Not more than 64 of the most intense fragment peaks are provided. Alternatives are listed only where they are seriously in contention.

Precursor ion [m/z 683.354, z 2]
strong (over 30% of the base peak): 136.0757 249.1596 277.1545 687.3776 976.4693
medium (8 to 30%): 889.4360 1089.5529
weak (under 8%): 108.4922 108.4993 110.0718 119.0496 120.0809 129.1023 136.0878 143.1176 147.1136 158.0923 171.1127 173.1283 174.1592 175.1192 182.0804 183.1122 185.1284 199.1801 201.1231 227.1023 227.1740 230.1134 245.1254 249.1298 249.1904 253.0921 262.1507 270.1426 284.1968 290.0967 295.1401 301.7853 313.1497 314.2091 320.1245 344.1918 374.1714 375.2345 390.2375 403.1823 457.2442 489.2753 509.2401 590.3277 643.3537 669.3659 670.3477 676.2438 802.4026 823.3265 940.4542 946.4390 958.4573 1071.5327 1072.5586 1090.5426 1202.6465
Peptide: YLISSDPTNLSR (prob. 0.99)
Modified residues: none
Formula: C59H96N16O21
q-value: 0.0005
Cleavage: one end was not made by the enzyme
Order taken from the database: none
Fragment assignments: immonium Y at 136.0757, y1-NH3+ at 158.0923, internal-IS-CO at 173.1283, y1+ at 175.1192, internal-IS-H2O at 183.1122, internal-LI-CO at 199.1801, internal-IS at 201.1231, internal-LI at 227.1740, y2-NH3+ at 245.1254, a2+ at 249.1596, y2+ at 262.1507, b2+ at 277.1545, internal-SSD at 290.0967, internal-PTN-H2O at 295.1401, internal-PTN at 313.1497, internal-LIS at 314.2091, y6++ at 344.1918, y3+ at 375.2345, b3+ at 390.2375, internal-ISSD at 403.1823, y4+ at 489.2753, y5+ at 590.3277, y6-H2O+ at 669.3659, y6-NH3+ at 670.3477, y6+ at 687.3776, y7+ at 802.4026, y8+ at 889.4360, y9-H2O+ at 958.4573, y9+ at 976.4693, y10-H2O+ at 1071.5327, y10+ at 1089.5529, y11+ at 1202.6465

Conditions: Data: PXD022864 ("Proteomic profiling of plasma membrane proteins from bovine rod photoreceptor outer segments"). Organisms in this study: Bos taurus and Mus musculus. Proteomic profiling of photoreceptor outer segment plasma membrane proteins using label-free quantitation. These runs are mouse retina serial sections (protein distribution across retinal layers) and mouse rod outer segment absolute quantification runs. Recorded for this sample: material: retina serial section; section number: 3. Enzymatic digestion was performed using trypsin. MS2 spectra: HCD, acquired on Q Exactive HF.